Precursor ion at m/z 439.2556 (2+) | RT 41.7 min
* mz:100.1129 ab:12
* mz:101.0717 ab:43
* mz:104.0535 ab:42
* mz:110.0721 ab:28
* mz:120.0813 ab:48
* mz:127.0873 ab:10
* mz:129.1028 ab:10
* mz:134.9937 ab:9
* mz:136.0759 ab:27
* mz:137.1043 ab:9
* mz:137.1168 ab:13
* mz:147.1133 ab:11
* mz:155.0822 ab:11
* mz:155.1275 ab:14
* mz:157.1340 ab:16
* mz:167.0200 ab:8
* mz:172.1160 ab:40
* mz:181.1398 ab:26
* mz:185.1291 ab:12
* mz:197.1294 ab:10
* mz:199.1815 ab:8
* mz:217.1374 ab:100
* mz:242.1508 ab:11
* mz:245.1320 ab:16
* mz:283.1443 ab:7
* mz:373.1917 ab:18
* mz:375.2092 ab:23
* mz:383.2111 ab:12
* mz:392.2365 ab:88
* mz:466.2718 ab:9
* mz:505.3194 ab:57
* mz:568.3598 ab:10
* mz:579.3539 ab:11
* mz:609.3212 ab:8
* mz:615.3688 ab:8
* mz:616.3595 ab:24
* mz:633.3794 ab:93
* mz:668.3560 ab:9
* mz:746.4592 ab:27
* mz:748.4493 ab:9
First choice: MLQIPNR[Label:13C(6)] [secure]
Modified residues: a heavy SILAC label on R7 | Theoretical neutral mass: 876.4947 Da | Precursor mass error: +2.2 ppm | Cleavages seen: 5 of 6 | Protein match: Large ribosomal subunit protein bL17m (MRPL17, Q9NRX2) | Precursor neutral mass: 876.497 Da | Order not fixed by the main ion series: P5-N6
Ion assignments: 217.1374 (a2), 633.3794 (y5), 392.2365 (y3), 505.3194 (y4), 101.0717 (imm Q), 104.0535 (imm M), 746.4592 (y6), 181.1398 (y1), 375.2092 (y3-NH3), 373.1917 (b3), 245.1320 (b2), 242.1508 (internal LQ)

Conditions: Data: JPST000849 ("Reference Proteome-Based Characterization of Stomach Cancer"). Species sampled: Homo sapiens. Protease used: trypsin. Fragment spectra were generated by HCD and measured on Q Exactive.